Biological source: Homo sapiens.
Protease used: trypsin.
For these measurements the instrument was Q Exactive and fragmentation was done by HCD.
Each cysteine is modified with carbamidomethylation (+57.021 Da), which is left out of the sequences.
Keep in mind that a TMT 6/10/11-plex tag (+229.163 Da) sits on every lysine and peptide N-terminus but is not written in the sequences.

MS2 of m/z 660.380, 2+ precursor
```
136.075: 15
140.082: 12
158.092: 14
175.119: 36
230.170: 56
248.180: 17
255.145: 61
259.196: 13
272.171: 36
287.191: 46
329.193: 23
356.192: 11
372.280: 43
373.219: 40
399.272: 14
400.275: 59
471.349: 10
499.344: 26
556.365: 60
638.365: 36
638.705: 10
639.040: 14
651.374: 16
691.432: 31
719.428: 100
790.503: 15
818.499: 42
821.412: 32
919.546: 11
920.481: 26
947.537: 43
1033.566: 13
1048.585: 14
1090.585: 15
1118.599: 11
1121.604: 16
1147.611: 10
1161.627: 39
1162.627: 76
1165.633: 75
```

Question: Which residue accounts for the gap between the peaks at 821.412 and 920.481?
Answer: gap=99.069; residue=valine (V); residue mass=99.068

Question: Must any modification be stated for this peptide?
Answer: No, none to report.

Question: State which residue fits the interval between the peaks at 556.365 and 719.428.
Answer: Difference 163.063, in line with tyrosine (Y) (residue mass 163.063).

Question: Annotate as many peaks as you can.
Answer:
mz,ion
136.08,imm. Y
158.09,y(1)-NH3+
175.12,y(1)+
230.17,cleaved tag
255.15,y(2)-NH3+
259.20,a(1)+
272.17,y(2)+
287.19,b(1)+
356.19,y(3)-NH3+
372.28,a(2)+
373.22,y(3)+
400.28,b(2)+
471.35,a(3)+
499.34,b(3)+
556.37,b(4)+
651.37,prec-H2O++
691.43,a(5)+
719.43,b(5)+
790.50,a(6)+
818.50,b(6)+
821.41,y(7)+
919.55,a(7)+
920.48,y(8)+
947.54,b(7)+
1033.57,y(9)+
1048.59,b(8)+

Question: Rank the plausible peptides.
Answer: GIVGYVETPR, 0.99

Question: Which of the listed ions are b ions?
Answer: b1, b2, b3, b4, b5, b6, b7 and b8.

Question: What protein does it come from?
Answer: Large ribosomal subunit protein uL3 (RPL3, P39023), residues 88 to 97.

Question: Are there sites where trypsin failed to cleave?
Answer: It has none.